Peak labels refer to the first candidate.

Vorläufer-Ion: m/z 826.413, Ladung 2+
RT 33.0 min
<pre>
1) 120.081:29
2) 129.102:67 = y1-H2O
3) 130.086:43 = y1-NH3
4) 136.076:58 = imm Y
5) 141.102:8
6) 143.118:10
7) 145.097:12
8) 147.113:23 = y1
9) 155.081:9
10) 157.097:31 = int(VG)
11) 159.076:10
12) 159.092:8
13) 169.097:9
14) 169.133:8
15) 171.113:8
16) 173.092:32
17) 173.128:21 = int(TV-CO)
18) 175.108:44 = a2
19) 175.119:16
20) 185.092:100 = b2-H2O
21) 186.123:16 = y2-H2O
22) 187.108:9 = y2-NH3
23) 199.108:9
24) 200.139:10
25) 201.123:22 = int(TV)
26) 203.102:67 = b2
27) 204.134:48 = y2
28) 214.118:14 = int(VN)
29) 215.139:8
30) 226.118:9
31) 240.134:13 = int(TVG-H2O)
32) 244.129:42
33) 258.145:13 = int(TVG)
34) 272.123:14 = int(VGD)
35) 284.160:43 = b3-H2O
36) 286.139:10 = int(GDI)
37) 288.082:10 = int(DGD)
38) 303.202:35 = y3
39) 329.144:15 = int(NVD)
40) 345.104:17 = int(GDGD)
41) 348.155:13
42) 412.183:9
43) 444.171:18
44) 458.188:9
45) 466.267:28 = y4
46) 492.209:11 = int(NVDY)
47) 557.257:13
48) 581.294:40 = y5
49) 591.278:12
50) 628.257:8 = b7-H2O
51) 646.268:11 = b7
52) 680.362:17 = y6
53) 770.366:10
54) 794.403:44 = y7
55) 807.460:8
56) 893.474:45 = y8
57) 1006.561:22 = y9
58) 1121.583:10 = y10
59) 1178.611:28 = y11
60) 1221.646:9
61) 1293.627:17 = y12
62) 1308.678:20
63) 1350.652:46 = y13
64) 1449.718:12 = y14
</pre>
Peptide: TTVGDGDIVNVDYVGK
Confidence: 0.99
PTMs: none | Theoretical neutral mass: 1650.8101 Da | Matched intensity: 75% | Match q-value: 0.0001 | Taxon: Roseburia intestinalis | Order not shown by the fragments: none

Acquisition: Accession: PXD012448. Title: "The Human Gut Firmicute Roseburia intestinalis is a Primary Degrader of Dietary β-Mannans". The specimen is from Roseburia intestinalis L1-82. The peptides come from proteins digested with trypsin. Fragmentation: HCD; instrument: Q Exactive.